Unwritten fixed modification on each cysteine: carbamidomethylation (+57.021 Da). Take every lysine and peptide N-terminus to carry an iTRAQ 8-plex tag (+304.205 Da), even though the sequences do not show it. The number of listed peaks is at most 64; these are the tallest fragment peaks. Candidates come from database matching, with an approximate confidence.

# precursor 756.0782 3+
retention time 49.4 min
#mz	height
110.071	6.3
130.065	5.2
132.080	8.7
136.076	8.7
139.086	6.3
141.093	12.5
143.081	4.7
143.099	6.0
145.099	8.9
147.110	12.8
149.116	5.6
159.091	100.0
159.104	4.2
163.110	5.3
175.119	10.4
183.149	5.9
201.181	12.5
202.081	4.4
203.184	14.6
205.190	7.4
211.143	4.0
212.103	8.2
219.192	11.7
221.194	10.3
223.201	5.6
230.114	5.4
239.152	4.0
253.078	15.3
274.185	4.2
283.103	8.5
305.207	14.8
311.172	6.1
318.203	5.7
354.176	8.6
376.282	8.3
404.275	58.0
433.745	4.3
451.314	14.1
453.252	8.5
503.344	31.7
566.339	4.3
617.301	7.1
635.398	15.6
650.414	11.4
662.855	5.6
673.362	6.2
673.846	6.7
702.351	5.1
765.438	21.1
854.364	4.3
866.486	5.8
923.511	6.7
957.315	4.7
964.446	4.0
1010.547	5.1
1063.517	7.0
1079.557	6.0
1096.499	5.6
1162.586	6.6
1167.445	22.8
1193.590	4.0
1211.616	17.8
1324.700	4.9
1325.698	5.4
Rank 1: unidentified

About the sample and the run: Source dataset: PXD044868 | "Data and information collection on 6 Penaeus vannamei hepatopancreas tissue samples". The sample comes from Penaeus vannamei. Sample conditions: material: hepatopancreas; treatment: white spot syndrome virus infection; time: 12 h post infection. Proteolytic enzyme: trypsin. Source instrument: Q Exactive HF.